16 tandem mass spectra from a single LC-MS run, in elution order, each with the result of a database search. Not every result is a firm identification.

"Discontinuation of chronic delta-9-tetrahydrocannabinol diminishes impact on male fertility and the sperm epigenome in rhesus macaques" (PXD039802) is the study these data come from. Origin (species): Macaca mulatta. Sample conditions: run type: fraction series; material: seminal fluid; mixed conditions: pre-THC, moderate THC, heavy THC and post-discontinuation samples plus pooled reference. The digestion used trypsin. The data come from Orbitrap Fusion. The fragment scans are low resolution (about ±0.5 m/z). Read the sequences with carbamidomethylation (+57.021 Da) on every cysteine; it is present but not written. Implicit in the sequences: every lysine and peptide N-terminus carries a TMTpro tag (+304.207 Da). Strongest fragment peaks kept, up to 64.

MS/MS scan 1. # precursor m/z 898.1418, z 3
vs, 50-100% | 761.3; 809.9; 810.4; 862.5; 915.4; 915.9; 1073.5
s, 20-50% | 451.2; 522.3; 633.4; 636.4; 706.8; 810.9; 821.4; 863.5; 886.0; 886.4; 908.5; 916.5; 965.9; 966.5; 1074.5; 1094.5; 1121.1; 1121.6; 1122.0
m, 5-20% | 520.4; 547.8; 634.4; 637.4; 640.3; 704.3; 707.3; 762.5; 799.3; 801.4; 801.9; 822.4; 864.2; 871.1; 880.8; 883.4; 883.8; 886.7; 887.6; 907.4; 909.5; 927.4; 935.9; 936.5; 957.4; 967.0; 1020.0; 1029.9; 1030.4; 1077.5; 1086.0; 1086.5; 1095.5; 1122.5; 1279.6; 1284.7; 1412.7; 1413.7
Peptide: SQIQTPNPNQGQWSGQNAK at M+1
Conf.: leaning, 80%
Ions assigned: 451.2 y1 | 522.3 y2 | 636.4 y3 | 821.4 y5 | 908.5 y6 | 1094.5 y7 | 547.8 y7²⁺ | 1279.6 y9 | 640.3 y9²⁺ | 704.3 y10²⁺ | 809.9 y12²⁺ | 915.9 y14²⁺ | 965.9 y15²⁺ | 1029.9 y16²⁺ | 1086.5 y17²⁺ | 520.4 b2 | 633.4 b3 | 862.5 b5 | 1073.5 b7 | 1284.7 b9 | 1412.7 b10 | 706.8 b10²⁺ | 799.3 b12²⁺ | 935.9 b14²⁺ | 1121.6 b18²⁺ | 883.4 b13-H2O²⁺ | 761.3 y11²⁺ or b4 | 1077.5 y7-NH3 or y17-H2O²⁺ | 637.4 y3 isotope | 822.4 y5 isotope | 863.5 b5 isotope | 909.5 y6 isotope | 1074.5 b7 isotope | 1095.5 y7 isotope | 1413.7 b10 isotope

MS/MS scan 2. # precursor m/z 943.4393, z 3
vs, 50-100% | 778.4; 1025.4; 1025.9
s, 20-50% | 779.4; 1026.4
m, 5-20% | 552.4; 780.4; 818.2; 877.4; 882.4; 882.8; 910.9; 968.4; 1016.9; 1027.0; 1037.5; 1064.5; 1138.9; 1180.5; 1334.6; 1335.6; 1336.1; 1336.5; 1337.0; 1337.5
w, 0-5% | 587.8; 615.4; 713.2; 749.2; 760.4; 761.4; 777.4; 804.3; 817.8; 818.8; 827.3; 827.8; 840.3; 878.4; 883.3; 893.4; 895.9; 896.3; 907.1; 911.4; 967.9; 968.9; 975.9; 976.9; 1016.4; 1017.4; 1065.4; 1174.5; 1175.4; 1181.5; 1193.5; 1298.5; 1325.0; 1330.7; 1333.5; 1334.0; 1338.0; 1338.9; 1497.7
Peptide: YFYVCHYCHEGNDPETK at M+1
Conf.: confident, 99%
Bond coverage: 11 of 16 | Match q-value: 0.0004 | Protein: Cysteine-rich secretory protein 1 (CRISP1, Q9XSD3) | Residues the ladder does not order: Y1-F2, Y3-V4, D13-E15, T16-K17
Ions assigned: 552.4 y2 | 893.4 y5 | 1064.5 y7 | 1193.5 y8 | 1330.7 y9 | 827.3 y11²⁺ | 895.9 y12²⁺ | 975.9 y13²⁺ | 615.4 b2 | 877.4 b4 | 1037.5 b5 | 1174.5 b6 | 1337.5 b7 | 1497.7 b8 | 817.8 b9²⁺ | 882.8 b10²⁺ | 910.9 b11²⁺ | 967.9 b12²⁺ | 1138.9 b15²⁺ | 778.4 y4 or b3 | 1025.4 y14²⁺ or b13²⁺ | 878.4 b4 isotope | 1065.4 y7 isotope

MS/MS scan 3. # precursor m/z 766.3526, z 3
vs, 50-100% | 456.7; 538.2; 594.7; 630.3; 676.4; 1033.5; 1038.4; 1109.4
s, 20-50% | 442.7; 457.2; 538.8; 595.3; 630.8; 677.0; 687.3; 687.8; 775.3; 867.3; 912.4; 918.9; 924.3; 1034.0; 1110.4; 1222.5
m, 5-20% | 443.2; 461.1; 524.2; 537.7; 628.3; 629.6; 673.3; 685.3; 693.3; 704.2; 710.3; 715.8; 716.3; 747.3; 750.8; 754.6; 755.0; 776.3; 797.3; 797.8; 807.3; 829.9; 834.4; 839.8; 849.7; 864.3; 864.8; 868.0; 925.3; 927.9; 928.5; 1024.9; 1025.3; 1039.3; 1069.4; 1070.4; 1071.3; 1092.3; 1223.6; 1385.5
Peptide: CYFHYLANGYNENN[Deamidated]GR
Conf.: fairly confident, 95%
Mass error: +2.9 ppm | Bond coverage: 11 of 15 | Residues the ladder does not order: C1-Y2, N11-E12, N13-N14, G15-R16
Ions assigned: 461.1 y4 | 704.2 y6 | 867.3 y7 | 924.3 y8 | 1038.4 y9 | 1109.4 y10 | 1222.5 y11 | 1385.5 y12 | 693.3 y12²⁺ | 628.3 b2 | 775.3 b3 | 912.4 b4 | 456.7 b4²⁺ | 538.2 b5²⁺ | 594.7 b6²⁺ | 630.3 b7²⁺ | 687.3 b8²⁺ | 715.8 b9²⁺ | 797.3 b10²⁺ | 918.9 b12²⁺ | 1033.5 b14²⁺ | 443.2 y4-H2O | 1092.3 y10-NH3 | 747.3 a3 | 776.3 b3 isotope | 925.3 y8 isotope | 1039.3 y9 isotope | 1110.4 y10 isotope | 1223.6 y11 isotope

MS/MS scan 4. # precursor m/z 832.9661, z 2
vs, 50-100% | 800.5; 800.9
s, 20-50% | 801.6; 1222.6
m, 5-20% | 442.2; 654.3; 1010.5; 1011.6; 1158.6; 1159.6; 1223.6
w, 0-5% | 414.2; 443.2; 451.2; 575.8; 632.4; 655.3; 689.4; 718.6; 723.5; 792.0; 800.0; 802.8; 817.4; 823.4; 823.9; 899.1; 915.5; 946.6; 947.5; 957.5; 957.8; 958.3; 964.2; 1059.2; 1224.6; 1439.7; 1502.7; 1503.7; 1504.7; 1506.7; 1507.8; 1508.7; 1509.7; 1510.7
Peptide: HPDYSVM[Oxidation]LLLR at M+1
Conf.: tentative, 50%
Ions assigned: 1010.5 y8 | 1222.6 y10 | 442.2 b1 | 654.3 b3 | 632.4 b8²⁺ | 414.2 a1 | 823.4 parent-H2O²⁺ | 443.2 b1 isotope | 655.3 b3 isotope | 1011.6 y8 isotope | 1223.6 y10 isotope

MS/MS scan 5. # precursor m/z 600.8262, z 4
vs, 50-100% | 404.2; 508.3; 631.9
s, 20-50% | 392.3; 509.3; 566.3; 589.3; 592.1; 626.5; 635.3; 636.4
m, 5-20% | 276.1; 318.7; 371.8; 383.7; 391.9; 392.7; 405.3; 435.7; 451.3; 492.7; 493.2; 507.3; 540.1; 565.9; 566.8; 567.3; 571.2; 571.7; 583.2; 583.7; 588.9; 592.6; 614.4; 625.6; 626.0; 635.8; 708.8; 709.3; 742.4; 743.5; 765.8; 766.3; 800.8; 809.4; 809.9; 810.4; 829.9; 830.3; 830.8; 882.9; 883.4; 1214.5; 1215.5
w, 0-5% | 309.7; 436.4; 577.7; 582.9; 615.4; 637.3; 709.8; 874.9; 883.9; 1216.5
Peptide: VPLQQNFQDN[Deamidated]QFQGK
Conf.: leaning, 65%
Competing matches: VPLQQNFQDNQ[Deamidated]FQGK - doubtful, 15%; VPLQQNFQ[Deamidated]DNQFQGK - doubtful, 5%
Ions assigned under the best match: 451.3 y1 | 508.3 y2 | 636.4 y3 | 318.7 y3²⁺ | 392.3 y4²⁺ | 571.2 y7²⁺ | 635.3 y8²⁺ | 708.8 y9²⁺ | 765.8 y10²⁺ | 830.3 y11²⁺ | 404.2 b1 | 614.4 b3 | 742.4 b4 | 566.3 b7²⁺ | 809.9 b11²⁺ | 882.9 b12²⁺ | 626.5 y8-H2O²⁺ | 405.3 b1 isotope | 509.3 y2 isotope | 615.4 b3 isotope | 637.3 y3 isotope | 743.5 b4 isotope

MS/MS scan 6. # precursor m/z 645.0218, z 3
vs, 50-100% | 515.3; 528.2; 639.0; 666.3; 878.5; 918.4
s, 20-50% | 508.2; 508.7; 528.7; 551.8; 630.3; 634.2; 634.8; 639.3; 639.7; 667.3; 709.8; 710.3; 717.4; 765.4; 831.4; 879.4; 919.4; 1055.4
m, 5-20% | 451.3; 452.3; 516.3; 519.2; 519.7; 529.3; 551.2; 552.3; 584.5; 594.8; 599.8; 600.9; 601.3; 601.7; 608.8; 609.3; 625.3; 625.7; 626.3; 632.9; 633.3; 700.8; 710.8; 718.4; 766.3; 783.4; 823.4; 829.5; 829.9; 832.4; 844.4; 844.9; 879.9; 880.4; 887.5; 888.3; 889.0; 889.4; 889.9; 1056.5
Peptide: FVDVIHSNSN[Deamidated]GLGIR
Conf.: fairly confident, 90%
Mass error: +2.4 ppm | Bond coverage: 12 of 14 | Protein: Lipase I (LIPI, A0A1D5QVU5) | Residues the ladder does not order: G11-G13
Ions assigned: 515.3 y5 | 630.3 y6 | 717.4 y7 | 831.4 y8 | 918.4 y9 | 1055.4 y10 | 528.2 y10²⁺ | 634.2 y12²⁺ | 452.3 b1 | 551.2 b2 | 666.3 b3 | 765.4 b4 | 878.5 b5 | 508.2 b6²⁺ | 551.8 b7²⁺ | 608.8 b8²⁺ | 709.8 b10²⁺ | 823.4 b13²⁺ | 879.9 b14²⁺ | 639.0 parent-H2O³⁺ | 516.3 y5 isotope | 667.3 b3 isotope | 718.4 y7 isotope | 766.3 b4 isotope | 832.4 y8 isotope | 879.4 b5 isotope | 919.4 y9 isotope | 1056.5 y10 isotope

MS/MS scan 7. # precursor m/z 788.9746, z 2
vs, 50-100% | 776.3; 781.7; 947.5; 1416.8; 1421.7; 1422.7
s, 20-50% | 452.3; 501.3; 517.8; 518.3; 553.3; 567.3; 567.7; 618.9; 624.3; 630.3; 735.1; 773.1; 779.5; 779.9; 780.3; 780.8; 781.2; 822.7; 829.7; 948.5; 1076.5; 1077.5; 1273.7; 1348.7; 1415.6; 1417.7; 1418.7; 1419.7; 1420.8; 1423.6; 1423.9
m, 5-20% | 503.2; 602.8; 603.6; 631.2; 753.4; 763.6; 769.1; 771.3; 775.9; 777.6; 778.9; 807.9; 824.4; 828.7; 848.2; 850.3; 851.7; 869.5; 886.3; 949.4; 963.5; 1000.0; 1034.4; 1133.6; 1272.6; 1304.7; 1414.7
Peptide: PVEGYLAVAVVR
Conf.: leaning, 80%
Ions assigned: 947.5 y9 | 1076.5 y10 | 501.3 b2 | 630.3 b3 | 850.3 b5 | 963.5 b6 | 1034.4 b7 | 1133.6 b8 | 779.9 parent-H2O²⁺ | 780.8 parent-NH3²⁺ | 631.2 b3 isotope | 1077.5 y10 isotope

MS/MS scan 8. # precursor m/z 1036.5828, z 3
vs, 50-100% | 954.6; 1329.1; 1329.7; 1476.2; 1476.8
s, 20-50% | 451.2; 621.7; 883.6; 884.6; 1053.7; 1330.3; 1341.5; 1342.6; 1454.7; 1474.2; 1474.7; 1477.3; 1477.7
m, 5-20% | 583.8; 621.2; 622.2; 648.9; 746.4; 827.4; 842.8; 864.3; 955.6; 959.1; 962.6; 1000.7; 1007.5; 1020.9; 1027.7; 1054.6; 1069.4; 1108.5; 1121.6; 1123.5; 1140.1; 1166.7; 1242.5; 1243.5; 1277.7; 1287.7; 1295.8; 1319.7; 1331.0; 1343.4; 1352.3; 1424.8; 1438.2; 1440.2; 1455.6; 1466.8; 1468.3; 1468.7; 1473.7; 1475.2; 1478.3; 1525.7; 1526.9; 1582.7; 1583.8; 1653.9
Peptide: TQGGSQ[Deamidated]TNYVLQTEELVAKK
Conf.: tentative, 50%
Competing matches: TQGGSQTN[Deamidated]YVLQTEELVAKK - doubtful, 25%; TQ[Deamidated]GGSQTNYVLQTEELVAKK - doubtful, 20%
Same sequence; the site is what is uncertain.
Ions assigned under the best match: 451.2 y1 | 883.6 y2 | 954.6 y3 | 1053.7 y4 | 1166.7 y5 | 1295.8 y6 | 1424.8 y7 | 1653.9 y9 | 827.4 y9²⁺ | 1287.7 y18²⁺ | 864.3 b6 | 1242.5 b9 | 621.7 b9²⁺ | 1341.5 b10 | 1454.7 b11 | 1582.7 b12 | 842.8 b13²⁺ | 1329.7 b19²⁺ | 962.6 b15-H2O²⁺ | 583.8 y5²⁺ or y10-H2O³⁺ | 884.6 y2 isotope | 955.6 y3 isotope | 1054.6 y4 isotope | 1243.5 b9 isotope | 1342.6 b10 isotope | 1455.6 b11 isotope | 1583.8 b12 isotope

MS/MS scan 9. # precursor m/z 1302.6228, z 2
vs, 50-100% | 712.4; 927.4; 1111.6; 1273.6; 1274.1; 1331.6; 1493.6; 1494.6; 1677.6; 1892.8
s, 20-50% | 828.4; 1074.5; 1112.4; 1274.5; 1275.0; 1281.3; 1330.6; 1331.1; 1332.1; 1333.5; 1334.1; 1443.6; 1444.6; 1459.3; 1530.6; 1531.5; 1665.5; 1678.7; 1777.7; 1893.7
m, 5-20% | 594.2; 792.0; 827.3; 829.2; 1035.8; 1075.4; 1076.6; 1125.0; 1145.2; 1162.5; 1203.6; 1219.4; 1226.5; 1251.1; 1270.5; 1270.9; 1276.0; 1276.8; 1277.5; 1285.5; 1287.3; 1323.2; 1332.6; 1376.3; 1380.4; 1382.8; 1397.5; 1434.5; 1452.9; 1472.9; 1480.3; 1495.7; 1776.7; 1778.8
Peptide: CESFVFSGCDGNLN[Deamidated]NFK
Conf.: fairly confident, 95%
Competing matches: CESFVFSGCDGN[Deamidated]LNNFK - doubtful, 5%
Same sequence; the site is what is uncertain.
Mass error: +1.1 ppm | Bond coverage: 9 of 16 | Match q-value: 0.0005 | Residues the ladder does not order: C1-E2, S3-F4, G8-C9, G11-L13, N15-K17
Ions assigned under the best match: 712.4 y3 | 827.3 y4 | 1111.6 y7 | 1226.5 y8 | 1443.6 y10 | 1530.6 y11 | 1677.6 y12 | 1776.7 y13 | 594.2 b2 | 828.4 b4 | 927.4 b5 | 1074.5 b6 | 1493.6 b10 | 1777.7 b13 | 1892.8 b14 | 829.2 b4 isotope | 1075.4 b6 isotope | 1112.4 y7 isotope | 1444.6 y10 isotope | 1494.6 b10 isotope | 1531.5 y11 isotope | 1678.7 y12 isotope | 1778.8 b13 isotope | 1893.7 b14 isotope

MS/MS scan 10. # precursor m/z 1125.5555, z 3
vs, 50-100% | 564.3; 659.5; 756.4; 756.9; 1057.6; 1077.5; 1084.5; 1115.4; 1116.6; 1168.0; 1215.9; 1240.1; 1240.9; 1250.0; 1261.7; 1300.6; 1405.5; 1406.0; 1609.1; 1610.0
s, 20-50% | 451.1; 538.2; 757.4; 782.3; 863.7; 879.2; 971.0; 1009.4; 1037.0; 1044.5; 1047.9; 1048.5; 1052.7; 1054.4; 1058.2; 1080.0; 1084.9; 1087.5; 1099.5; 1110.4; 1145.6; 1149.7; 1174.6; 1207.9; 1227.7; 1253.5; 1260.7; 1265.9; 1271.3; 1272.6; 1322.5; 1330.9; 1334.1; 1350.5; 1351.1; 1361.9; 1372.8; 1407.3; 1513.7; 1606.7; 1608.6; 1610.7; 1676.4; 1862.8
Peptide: SFNYIEFHCNMDGYVDRIEDLK at M+1
Conf.: doubtful, 35%
Ions assigned: 451.1 y1 | 564.3 y2 | 1077.5 y6 | 879.2 y12²⁺ | 1084.9 y15²⁺ | 1862.8 b12 | 1406.0 b20²⁺

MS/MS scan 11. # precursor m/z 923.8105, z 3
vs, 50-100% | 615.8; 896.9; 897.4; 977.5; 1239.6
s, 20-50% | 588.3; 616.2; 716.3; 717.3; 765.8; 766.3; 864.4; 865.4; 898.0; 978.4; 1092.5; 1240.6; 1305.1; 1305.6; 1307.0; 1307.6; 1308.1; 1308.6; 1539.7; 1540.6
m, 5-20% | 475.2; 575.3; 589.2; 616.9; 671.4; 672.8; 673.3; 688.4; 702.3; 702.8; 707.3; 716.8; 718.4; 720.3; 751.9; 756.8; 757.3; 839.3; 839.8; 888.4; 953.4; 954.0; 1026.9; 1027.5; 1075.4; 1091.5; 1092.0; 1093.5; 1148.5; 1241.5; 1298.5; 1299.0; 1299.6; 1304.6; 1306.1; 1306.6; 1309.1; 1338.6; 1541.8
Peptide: NRIPESGGDNSVFDIFELTGAAR
Conf.: confident, 99%
Mass error: +1.5 ppm | Bond coverage: 13 of 22 | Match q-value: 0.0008 | Termini: one end was not made by the enzyme | Residues the ladder does not order: N1-R2, P4-D9, T19-A22
Ions assigned: 475.2 y5 | 588.3 y6 | 717.3 y7 | 864.4 y8 | 977.5 y9 | 1092.5 y10 | 1239.6 y11 | 1338.6 y12 | 1539.7 y14 | 575.3 b2 | 688.4 b3 | 615.8 b9²⁺ | 673.3 b10²⁺ | 716.3 b11²⁺ | 765.8 b12²⁺ | 839.8 b13²⁺ | 896.9 b14²⁺ | 953.4 b15²⁺ | 1026.9 b16²⁺ | 1091.5 b17²⁺ | 1148.5 b18²⁺ | 1298.5 b22²⁺ | 671.4 b3-NH3 | 707.3 b11-H2O²⁺ | 888.4 b14-NH3²⁺ or b14-H2O²⁺ | 589.2 y6 isotope | 718.4 y7 isotope | 865.4 y8 isotope | 978.4 y9 isotope | 1093.5 y10 isotope | 1240.6 y11 isotope | 1540.6 y14 isotope

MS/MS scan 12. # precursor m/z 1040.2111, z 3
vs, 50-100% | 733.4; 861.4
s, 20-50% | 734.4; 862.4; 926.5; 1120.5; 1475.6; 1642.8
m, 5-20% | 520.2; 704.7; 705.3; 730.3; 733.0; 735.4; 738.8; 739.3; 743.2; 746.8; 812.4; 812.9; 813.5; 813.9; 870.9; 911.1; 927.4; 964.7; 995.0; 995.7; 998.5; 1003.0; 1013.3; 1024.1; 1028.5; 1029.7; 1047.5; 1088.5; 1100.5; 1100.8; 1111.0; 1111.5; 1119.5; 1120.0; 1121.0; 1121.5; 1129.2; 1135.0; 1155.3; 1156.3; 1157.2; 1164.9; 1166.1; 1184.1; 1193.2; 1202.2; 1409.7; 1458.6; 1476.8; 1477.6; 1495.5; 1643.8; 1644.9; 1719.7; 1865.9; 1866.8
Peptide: SGAPPVINPLGTSFPDDTSVQPSFQVR at M+1
Conf.: fairly confident, 85%
Bond coverage: 8 of 26 | Residues the ladder does not order: S1-A3, P4-V6, N8-F14, D16-T18, S19-V20, P22-R27
Ions assigned: 733.4 y6 | 861.4 y7 | 1047.5 y9 | 1475.6 y13 | 738.8 y13²⁺ | 520.2 b3 | 813.5 b6 | 926.5 b7 | 1642.8 b14 | 870.9 b15²⁺ | 1129.2 b20²⁺ | 1193.2 b21²⁺ | 1458.6 y13-NH3 | 1119.5 b9-H2O | 739.3 b13-H2O²⁺ | 812.9 b14-H2O²⁺ | 1120.0 b20-H2O²⁺ | 1184.1 b21-H2O²⁺ | 734.4 y6 isotope | 862.4 y7 isotope | 927.4 b7 isotope | 1476.8 y13 isotope | 1643.8 b14 isotope

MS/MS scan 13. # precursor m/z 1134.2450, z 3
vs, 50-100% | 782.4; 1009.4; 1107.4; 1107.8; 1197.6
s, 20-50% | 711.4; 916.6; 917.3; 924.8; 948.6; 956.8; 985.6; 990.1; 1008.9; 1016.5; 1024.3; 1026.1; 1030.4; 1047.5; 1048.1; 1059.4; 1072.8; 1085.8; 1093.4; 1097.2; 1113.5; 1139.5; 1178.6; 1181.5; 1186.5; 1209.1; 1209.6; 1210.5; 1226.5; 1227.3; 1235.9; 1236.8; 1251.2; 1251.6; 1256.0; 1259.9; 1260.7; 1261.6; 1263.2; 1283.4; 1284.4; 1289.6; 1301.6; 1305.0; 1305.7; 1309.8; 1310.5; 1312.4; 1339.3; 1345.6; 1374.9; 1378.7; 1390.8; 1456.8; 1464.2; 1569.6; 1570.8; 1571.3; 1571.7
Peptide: SQIAIVSQEPVLFNCSIAENIAYGDNSR at M+1
Conf.: fairly confident, 85%
Bond coverage: 8 of 27 | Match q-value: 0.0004 | Residues the ladder does not order: S1-V6, S7-E9, P10-V11, L12-N14, C15-I17, A18-E19, N20-I21, Y23-R28
Ions assigned: 711.4 y6 | 782.4 y7 | 1009.4 y9 | 1209.6 y11 | 1569.6 y14 | 916.6 b6 | 1260.7 b9 | 1456.8 b11 | 1309.8 b21²⁺ | 1345.6 b22²⁺ | 985.6 b7-H2O | 1261.6 b9 isotope

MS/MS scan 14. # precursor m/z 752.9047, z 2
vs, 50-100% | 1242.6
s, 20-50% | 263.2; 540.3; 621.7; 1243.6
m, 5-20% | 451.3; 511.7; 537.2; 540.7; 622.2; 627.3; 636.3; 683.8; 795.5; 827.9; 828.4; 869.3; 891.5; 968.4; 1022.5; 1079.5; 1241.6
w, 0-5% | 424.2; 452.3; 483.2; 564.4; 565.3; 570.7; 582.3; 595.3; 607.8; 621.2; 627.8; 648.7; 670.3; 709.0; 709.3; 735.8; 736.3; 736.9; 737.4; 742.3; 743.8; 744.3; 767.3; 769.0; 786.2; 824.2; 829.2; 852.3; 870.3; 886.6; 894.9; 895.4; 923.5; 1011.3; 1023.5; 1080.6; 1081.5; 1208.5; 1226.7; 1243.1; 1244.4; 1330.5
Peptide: QYLDVVGYPF
Conf.: confident, 99%
Mass error: +0.9 ppm | Bond coverage: 5 of 9 | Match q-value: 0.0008 | Termini: one end was not made by the enzyme | Residues the ladder does not order: Q1-L3, D4-V5, P9-F10
Ions assigned: 263.2 y2 | 483.2 y4 | 582.3 y5 | 709.3 b3 | 923.5 b5 | 1022.5 b6 | 1079.5 b7 | 1242.6 b8 | 891.5 y8-H2O | 1023.5 b6 isotope | 1080.6 b7 isotope

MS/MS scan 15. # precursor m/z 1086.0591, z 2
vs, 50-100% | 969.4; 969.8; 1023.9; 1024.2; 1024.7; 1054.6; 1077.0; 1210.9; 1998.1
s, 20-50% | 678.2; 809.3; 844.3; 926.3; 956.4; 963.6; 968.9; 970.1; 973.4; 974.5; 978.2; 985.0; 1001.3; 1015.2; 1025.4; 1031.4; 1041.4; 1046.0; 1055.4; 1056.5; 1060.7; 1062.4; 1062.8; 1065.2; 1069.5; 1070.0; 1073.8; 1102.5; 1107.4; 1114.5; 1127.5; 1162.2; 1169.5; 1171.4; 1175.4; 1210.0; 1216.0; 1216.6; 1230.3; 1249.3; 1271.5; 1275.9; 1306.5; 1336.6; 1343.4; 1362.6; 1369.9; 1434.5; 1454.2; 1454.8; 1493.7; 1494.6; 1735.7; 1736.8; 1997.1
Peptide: MGNAMFIEEQLSLLDR
Conf.: fairly confident, 85%
Mass error: -2.3 ppm | Bond coverage: 8 of 15 | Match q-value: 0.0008 | Termini: one end was not made by the enzyme | Residues the ladder does not order: G2-A4, Q10-D15
Ions assigned: 844.3 y7 | 973.4 y8 | 1102.5 y9 | 1362.6 y11 | 1493.7 y12 | 1735.7 y15 | 678.2 b4 | 809.3 b5 | 956.4 b6 | 1069.5 b7 | 1997.1 b15 | 1041.4 a7 | 1077.0 parent-H2O²⁺ | 1736.8 y15 isotope

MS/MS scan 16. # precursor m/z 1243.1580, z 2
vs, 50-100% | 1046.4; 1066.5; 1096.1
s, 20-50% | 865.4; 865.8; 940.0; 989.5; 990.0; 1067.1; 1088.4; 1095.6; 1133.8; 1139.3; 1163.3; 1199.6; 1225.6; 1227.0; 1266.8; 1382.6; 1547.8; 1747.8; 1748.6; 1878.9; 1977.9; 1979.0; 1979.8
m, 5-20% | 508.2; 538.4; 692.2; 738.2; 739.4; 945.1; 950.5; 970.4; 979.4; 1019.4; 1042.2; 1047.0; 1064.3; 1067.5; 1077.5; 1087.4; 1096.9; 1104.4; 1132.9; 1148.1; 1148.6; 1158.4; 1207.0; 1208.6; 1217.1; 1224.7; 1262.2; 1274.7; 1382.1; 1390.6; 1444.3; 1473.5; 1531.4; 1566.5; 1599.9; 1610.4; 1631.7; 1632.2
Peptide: ITDLIEDLDSQTVMVLVNY
Conf.: leaning, 75%
Ions assigned: 508.2 y4 | 738.2 y6 | 1066.5 y9 | 989.5 b6 | 1104.4 b7 | 1547.8 b11 | 1747.8 b13 | 1878.9 b14 | 1977.9 b15 | 1199.6 b8-H2O | 1631.7 b12-NH3 | 1979.0 b15 isotope